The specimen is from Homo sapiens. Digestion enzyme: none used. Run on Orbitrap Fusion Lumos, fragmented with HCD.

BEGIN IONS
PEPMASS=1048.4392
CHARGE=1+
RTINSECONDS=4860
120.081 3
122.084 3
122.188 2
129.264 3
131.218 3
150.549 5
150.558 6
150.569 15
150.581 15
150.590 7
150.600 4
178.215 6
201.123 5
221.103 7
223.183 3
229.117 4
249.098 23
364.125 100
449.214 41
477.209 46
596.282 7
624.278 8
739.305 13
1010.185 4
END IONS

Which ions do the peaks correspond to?
249.098 [b2 +[Gln->pyro-Glu]-QH], 364.125 [b3 +D], 477.209 [b4 +L], 624.278 [b5 +F], 739.305 [b6 +D], 221.103 [a2], 449.214 [a4], 596.282 [a5], 201.123 [int DL-CO], 229.117 [int DL], 120.081 [Imm-F]

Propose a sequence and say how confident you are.
[Gln->pyro-Glu]-QHDLFDSGF
P(correct): 0.99

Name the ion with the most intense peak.
The peak at m/z 364.125 is assigned to b3, which represents the first 3 residues (QHD), charge 1+.